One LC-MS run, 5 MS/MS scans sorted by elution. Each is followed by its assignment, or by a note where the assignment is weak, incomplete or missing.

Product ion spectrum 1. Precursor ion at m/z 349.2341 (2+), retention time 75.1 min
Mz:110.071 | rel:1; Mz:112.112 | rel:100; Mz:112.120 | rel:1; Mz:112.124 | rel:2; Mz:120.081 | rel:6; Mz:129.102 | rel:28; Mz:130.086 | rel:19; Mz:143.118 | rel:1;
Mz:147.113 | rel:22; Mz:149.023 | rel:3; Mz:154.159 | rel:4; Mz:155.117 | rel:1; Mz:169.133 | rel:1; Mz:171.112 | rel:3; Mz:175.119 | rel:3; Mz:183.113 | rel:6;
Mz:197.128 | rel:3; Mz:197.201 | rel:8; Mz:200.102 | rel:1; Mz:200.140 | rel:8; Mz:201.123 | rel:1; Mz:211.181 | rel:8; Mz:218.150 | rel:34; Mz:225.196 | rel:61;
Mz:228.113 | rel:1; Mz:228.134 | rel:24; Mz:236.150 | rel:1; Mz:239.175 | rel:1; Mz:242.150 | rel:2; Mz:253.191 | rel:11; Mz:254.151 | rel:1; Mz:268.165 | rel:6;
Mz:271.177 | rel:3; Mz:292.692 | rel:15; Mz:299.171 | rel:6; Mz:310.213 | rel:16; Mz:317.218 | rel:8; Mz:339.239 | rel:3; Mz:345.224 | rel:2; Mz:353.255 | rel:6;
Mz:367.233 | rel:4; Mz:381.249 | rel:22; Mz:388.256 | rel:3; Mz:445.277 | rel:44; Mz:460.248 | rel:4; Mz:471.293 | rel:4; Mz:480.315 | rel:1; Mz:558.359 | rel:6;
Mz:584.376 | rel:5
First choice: [Delta:H(2)C(2)]-ILGAVAK
How sure: fairly high, 85%
Precursor mass error: +0.3 ppm
Intensity explained: 81%
Bond coverage: 6 of 6
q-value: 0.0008
Order taken from the database: none
Fragment ions: {"a1": 112.112, "a2": 225.196, "y5": 445.277, "y2": 218.150, "y1-H2O": 129.102, "internal GAV": 228.134, "b4": 381.249, "y1": 147.113, "y1-NH3": 130.086, "b3": 310.213, "b2": 253.191, "y3": 317.218, "y2-H2O": 200.140, "internal GAVA": 299.171, "y6": 558.359, "a4": 353.255, "internal LG": 171.112, "y4": 388.256, "internal LGA": 242.150, "y2-NH3": 201.123, "internal LG-CO": 143.118, "b5": 480.315}

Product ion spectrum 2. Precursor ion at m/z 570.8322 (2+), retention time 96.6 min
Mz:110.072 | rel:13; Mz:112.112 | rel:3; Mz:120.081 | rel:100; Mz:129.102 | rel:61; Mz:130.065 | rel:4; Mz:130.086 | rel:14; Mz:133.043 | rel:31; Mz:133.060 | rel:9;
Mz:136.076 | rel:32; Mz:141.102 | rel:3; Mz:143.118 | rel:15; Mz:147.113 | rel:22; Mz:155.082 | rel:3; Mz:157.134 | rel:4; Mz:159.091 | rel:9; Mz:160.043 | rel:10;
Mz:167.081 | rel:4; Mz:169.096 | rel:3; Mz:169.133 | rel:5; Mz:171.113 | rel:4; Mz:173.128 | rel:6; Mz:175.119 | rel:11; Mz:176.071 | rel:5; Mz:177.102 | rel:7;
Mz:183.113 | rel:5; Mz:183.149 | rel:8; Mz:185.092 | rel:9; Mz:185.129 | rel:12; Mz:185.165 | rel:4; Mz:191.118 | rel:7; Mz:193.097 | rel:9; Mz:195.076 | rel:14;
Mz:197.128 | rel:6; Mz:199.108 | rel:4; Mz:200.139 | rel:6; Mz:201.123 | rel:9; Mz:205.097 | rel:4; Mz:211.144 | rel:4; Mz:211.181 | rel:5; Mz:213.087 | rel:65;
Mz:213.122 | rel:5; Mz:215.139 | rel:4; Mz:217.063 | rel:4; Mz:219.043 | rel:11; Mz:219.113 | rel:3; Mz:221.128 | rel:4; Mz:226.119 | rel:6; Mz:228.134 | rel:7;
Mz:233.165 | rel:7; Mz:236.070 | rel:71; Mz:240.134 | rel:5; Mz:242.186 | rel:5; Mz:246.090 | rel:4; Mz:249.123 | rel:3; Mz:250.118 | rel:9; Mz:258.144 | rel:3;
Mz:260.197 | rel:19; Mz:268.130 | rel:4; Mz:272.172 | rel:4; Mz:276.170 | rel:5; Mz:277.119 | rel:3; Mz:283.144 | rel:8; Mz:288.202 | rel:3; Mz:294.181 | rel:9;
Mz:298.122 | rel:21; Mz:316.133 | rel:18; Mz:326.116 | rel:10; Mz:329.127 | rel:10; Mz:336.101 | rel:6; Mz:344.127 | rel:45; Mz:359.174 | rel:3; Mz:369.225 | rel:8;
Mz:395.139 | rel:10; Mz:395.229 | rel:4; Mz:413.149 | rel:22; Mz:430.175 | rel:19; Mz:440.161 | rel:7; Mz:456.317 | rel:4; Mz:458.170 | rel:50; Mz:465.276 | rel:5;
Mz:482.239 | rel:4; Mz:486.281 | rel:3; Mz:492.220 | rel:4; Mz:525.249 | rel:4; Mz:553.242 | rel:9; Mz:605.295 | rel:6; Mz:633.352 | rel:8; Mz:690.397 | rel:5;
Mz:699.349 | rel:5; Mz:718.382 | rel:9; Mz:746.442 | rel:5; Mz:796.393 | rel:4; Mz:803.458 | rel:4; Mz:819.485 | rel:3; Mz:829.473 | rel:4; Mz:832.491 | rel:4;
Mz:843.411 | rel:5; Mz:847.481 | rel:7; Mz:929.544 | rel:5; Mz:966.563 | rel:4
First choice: [Delta:H(2)C(2)]-RGFVFITFK
How sure: very low, 30%
Fragment ions: {"imm(F)": 120.081, "y1-H2O": 129.102, "y1": 147.113, "y1-NH3": 130.086, "y2": 294.181, "b5": 633.352, "b7": 847.481, "b6": 746.442, "y2-H2O": 276.170, "b7-H2O": 829.473, "y3": 395.229, "b4": 486.281, "a7": 819.485}

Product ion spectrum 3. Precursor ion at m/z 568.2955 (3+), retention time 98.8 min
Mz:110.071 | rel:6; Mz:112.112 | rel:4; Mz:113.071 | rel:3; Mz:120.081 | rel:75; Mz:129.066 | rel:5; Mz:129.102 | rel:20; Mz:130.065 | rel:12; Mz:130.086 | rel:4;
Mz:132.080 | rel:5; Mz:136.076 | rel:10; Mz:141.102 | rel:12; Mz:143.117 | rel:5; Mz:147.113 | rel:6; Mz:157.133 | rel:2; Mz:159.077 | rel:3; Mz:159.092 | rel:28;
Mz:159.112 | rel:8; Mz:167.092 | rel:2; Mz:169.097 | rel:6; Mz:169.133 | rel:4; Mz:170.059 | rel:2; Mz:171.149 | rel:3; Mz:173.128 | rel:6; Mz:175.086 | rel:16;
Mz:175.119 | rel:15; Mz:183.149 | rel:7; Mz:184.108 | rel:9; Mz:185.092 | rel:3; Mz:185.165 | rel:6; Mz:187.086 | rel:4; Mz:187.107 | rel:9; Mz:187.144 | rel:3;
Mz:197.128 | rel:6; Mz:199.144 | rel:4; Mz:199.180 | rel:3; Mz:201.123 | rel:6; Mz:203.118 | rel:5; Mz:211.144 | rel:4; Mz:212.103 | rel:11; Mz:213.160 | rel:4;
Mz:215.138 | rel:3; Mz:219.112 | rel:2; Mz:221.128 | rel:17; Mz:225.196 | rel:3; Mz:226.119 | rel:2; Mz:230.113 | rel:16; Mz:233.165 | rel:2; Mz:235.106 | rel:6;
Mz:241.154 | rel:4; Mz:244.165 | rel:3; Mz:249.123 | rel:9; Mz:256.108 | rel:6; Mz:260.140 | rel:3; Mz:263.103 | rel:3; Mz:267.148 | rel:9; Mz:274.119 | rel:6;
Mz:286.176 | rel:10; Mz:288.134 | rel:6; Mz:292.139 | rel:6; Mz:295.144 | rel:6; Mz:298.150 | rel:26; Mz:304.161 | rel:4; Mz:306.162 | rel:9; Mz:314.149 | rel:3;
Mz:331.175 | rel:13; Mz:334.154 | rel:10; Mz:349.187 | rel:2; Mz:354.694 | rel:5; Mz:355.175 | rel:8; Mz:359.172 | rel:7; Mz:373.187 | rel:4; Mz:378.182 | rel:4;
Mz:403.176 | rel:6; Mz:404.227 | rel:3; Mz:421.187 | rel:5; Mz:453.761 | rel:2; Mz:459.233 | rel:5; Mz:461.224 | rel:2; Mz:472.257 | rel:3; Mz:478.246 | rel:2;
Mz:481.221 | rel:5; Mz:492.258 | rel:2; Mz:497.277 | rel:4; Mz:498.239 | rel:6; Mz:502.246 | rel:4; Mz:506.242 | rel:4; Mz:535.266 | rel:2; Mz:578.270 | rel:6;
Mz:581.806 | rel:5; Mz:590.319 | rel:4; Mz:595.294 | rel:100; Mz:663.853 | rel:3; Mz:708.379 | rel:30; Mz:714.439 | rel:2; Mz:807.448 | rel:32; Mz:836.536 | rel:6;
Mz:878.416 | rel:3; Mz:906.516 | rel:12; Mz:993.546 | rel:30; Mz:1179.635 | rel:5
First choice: AGTFFWSVVIPH[Carbamidomethyl]ER
How sure: medium, 75%
Fragment ions: {"y4": 595.294, "imm(F)": 120.081, "y6": 807.448, "y5": 708.379, "y8": 993.546, "imm(W)": 159.092, "y4 2+": 298.150, "internal TF-CO": 221.128, "b3": 230.113, "y1": 175.119, "y7": 906.516, "b3-H2O": 212.103, "internal FW": 334.154, "internal SVV": 286.176, "internal TF": 249.123, "internal FF-CO": 267.148, "internal FW-CO": 306.162, "internal SV": 187.107, "internal WSV-H2O": 355.175, "internal SV-CO": 159.112, "b4-H2O": 359.172, "internal IP-CO": 183.149, "y4-NH3": 578.270, "internal PH[Carbamidomethyl]": 292.139, "internal VI-CO": 185.165, "internal SV-H2O": 169.097, "imm(H)": 110.071, "internal WS-H2O": 256.108, "internal FF": 295.144, "internal WS": 274.119, "internal FWS-H2O": 403.176, "y3": 498.239, "internal FWS": 421.187, "b2": 129.066, "y9": 1179.635, "y9-NH3 2+": 581.806, "y5 2+": 354.694, "y3-NH3": 481.221, "y9 2+": 590.319, "internal VV": 199.144, "y8 2+": 497.277, "y2": 304.161, "internal WSV": 373.187, "b5-H2O": 506.242, "internal VI": 213.160, "internal IP": 211.144, "b8-H2O": 878.416, "internal WSVV": 472.257, "internal GT": 159.077, "y10 2+": 663.853, "internal VV-CO": 171.149, "y6 2+": 404.227, "y7 2+": 453.761}

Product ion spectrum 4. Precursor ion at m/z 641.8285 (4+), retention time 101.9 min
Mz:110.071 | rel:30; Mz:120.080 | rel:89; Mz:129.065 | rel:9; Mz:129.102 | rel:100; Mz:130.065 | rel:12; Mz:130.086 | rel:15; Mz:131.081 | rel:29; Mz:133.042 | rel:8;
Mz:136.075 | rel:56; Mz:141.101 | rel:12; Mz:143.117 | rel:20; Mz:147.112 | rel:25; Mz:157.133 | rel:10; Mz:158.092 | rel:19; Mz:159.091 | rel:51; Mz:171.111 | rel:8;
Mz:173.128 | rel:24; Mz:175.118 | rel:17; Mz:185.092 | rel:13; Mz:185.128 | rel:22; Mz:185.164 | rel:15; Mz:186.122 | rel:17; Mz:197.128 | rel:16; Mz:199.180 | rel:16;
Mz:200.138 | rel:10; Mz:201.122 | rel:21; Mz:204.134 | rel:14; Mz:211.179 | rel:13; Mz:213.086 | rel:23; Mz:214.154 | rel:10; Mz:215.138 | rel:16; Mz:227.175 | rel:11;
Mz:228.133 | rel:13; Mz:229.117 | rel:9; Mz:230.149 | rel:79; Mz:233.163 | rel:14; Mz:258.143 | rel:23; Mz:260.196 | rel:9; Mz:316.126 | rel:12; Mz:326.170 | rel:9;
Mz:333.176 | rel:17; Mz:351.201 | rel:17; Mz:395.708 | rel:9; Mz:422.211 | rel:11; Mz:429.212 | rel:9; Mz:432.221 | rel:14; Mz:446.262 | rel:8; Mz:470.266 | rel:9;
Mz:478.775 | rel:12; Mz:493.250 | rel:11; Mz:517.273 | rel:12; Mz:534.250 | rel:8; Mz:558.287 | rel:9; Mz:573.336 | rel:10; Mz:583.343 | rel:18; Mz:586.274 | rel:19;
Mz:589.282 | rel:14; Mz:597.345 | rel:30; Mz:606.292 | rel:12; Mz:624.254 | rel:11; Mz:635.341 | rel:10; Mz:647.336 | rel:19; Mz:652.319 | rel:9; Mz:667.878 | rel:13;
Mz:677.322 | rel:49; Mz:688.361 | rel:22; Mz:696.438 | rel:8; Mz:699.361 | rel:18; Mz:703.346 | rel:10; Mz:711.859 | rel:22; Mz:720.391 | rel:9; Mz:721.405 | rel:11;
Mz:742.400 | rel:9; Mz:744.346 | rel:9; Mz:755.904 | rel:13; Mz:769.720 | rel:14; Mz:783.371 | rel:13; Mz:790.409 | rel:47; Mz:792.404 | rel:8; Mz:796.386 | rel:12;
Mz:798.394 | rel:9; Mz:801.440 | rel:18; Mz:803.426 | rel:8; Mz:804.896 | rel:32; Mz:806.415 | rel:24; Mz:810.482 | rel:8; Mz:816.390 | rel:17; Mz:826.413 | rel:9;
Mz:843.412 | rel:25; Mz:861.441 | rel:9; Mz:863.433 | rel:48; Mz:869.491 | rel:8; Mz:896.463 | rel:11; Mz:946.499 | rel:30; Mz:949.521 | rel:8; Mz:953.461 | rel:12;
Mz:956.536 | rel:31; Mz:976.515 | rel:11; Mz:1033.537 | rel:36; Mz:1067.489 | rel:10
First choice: TVGGK[Carbamidomethyl]EDVIWELLNHAQEHFGK
How sure: very low, 30%
Close rivals: [Carbamidomethyl]-TVGGKEDVIWELLNHAQEHFGK [very low, 10%]; TVGGKE[Carbamidomethyl]DVIWELLNHAQEHFGK [very low, 10%]; TVGGKED[Carbamidomethyl]VIWELLNHAQEHFGK [very low, 5%]
Positional isomers that this scan does not fully resolve.
Fragment ions, taking the likeliest candidate: {"y1-H2O": 129.102, "imm(F)": 120.080, "a3": 230.149, "imm(W)": 159.091, "y13 2+": 804.896, "imm(H)": 110.071, "y1": 147.112, "b8": 843.412, "a2": 173.128, "b14 2+": 806.415, "b3": 258.143, "y12 2+": 711.859, "b2": 201.122, "y11 2+": 647.336, "y3": 351.201, "y7": 816.390, "y2-H2O": 186.122, "y1-NH3": 130.086, "y19 3+": 769.720, "y2": 204.134, "y8": 953.461, "y13-NH3 2+": 796.386, "b8 2+": 422.211, "y9": 1067.489, "y12-NH3 2+": 703.346, "y14 2+": 861.441, "b7": 744.346, "internal IWE": 429.212, "y7-H2O": 798.394, "y9 2+": 534.250}

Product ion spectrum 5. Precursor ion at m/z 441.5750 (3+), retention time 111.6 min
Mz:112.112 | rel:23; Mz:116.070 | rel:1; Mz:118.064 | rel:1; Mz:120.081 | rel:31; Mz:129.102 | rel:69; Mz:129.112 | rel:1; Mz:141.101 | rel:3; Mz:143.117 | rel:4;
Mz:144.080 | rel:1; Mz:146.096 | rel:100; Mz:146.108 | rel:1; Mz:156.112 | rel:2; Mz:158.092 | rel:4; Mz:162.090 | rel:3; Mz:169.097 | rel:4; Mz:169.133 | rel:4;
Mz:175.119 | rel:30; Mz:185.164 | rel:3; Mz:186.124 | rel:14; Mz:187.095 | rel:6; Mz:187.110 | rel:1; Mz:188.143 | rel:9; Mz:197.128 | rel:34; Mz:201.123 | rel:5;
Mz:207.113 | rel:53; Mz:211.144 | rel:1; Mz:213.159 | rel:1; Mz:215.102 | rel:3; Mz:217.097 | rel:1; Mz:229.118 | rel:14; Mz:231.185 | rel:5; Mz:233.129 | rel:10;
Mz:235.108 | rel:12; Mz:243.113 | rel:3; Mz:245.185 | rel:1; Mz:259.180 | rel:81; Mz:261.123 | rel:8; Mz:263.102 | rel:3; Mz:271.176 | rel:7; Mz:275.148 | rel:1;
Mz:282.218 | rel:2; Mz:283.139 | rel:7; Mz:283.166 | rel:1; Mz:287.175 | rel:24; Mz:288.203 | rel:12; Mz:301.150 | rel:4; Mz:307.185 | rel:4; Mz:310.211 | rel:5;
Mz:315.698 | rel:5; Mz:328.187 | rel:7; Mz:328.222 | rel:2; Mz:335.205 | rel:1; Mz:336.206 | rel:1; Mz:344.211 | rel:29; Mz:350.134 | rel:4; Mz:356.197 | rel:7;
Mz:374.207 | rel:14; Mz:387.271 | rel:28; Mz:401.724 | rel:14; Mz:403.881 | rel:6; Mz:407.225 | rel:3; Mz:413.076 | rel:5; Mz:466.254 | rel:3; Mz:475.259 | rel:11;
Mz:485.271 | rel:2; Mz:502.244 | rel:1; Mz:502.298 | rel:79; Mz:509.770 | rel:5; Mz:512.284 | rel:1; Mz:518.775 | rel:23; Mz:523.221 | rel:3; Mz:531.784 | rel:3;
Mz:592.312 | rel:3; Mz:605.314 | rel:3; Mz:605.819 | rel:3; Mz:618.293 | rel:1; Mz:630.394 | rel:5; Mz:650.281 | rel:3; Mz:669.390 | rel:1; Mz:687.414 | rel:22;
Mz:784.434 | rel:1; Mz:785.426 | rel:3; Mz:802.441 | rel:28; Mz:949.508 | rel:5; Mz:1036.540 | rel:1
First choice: [Delta:H(2)C(2)]-IFSFDGKDVLR
How sure: fairly high, 85%
Precursor mass error: +0.1 ppm
Intensity explained: 64%
Bond coverage: 10 of 10
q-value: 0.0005
Order taken from the database: none
Fragment ions: {"a2": 259.180, "y4": 502.298, "internal FS-CO": 207.113, "imm(F)": 120.081, "y1": 175.119, "y6 2+": 344.211, "y7": 802.441, "y3": 387.271, "b2": 287.175, "y9 2+": 518.775, "a1": 112.112, "y6": 687.414, "internal GK": 186.124, "b3": 374.207, "y7 2+": 401.724, "internal FS": 235.108, "y2": 288.203, "y8 2+": 475.259, "internal DVL": 328.187, "y2-NH3": 271.176, "b3-H2O": 356.197, "y8": 949.508, "y5": 630.394, "y9-H2O 2+": 509.770, "y5 2+": 315.698, "y1-NH3": 158.092, "y5-NH3 2+": 307.185, "internal SFD": 350.134, "internal DGK": 301.150, "internal DV": 215.102, "internal VL-CO": 185.164, "y10 2+": 592.312, "y8-H2O 2+": 466.254, "internal FD": 263.102, "y4-NH3": 485.271, "y9": 1036.540, "internal FS-H2O": 217.097, "imm(R)": 129.112, "y7-H2O": 784.434, "b5-H2O": 618.293, "internal VL": 213.159, "y6-H2O 2+": 335.205}

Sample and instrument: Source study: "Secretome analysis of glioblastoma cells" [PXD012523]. This sample is of Homo sapiens origin. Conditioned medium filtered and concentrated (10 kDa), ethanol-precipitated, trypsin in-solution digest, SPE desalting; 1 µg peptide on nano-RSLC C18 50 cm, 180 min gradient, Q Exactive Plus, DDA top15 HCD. Sample details: strain: LN308 glioblastoma cell line; material: conditioned medium (secretome); medium: serum-free DMEM; extract: ethanol-precipitated proteins, tryptic digest. Enzyme used for proteolysis: trypsin. The fragmentation method was HCD.